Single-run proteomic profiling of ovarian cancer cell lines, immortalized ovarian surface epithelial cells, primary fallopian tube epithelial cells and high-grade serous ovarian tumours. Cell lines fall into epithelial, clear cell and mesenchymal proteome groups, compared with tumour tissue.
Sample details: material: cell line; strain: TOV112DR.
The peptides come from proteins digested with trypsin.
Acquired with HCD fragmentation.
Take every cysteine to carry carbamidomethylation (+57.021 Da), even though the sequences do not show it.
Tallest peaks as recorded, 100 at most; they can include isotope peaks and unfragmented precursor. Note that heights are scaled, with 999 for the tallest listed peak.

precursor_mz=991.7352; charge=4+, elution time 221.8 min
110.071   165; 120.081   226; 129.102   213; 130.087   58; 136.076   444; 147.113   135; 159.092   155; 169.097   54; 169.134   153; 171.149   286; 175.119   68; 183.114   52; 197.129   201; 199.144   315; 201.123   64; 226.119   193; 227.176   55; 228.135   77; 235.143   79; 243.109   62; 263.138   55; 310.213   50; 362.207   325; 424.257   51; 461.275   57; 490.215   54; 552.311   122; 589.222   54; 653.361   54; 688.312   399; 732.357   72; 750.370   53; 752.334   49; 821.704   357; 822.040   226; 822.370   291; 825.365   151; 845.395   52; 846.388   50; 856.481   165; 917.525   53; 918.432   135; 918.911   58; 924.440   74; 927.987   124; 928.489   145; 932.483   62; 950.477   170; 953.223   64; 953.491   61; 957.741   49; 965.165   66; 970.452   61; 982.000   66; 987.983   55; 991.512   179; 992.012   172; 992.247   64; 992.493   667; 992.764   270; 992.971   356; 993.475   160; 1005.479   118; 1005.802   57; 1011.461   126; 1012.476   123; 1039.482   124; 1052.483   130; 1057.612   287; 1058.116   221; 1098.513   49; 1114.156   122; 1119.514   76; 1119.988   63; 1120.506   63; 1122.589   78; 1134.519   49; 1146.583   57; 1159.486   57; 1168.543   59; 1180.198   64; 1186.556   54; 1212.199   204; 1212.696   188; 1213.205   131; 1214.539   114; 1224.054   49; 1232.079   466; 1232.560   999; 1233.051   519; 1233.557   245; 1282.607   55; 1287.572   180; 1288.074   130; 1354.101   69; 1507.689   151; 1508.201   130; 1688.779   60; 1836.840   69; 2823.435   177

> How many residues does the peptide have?
The peptide has 35 residues.

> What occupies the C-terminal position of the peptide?
K, that is, lysine.

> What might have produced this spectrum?
VVYVSDSVTPVLNQPQSEWFGSTLYDQVHPDDVDK
Match probability: 99%

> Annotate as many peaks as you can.
147.113 = y1 | 688.312 = y6 | 825.365 = y7 | 924.440 = y8 | 1052.483 = y9 | 1688.779 = y15 | 918.432 = y16(2+) | 1011.461 = y17(2+) | 1119.514 = y19(2+) | 1232.079 = y21(2+) | 821.704 = y21(3+) | 1507.689 = y26(2+) | 1005.479 = y26(3+) | 1168.543 = y31(3+) | 199.144 = b2 | 362.207 = b3 | 461.275 = b4 | 750.370 = b7 | 950.477 = b9 | 1146.583 = b11 | 129.102 = y1-18 | 130.087 = y1-17 | 1287.572 = y22-17(2+) | 732.357 = b7-18 | 932.483 = b9-18 | 171.149 = a2 | 169.134 = internal PV-28 | 183.114 = internal VT-18 | 197.129 = internal PV | 201.123 = internal VT | 226.119 = internal QP | 228.135 = internal LN | 235.143 = internal VY-28 | 243.109 = internal NQ | 263.138 = internal VY | 310.213 = internal PVL | 424.257 = internal PVLN | 552.311 = internal PVLNQ | 110.071 = immonium H | 120.081 = immonium F | 136.076 = immonium Y | 159.092 = immonium W | 822.040 = y21(3+)+i | 822.370 = y21(3+)+2i | 1288.074 = y22-17(2+)+i | 1508.201 = y26(2+)+i

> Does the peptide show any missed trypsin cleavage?
No.

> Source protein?
Aryl hydrocarbon receptor nuclear translocator (ARNT, P27540), residues 186 to 220.

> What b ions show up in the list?
b2, b3, b4, b7, b9 and b11.

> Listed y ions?
y1, y6, y7, y8, y9, y15, y16, y17, y19, y21, y26 and y31.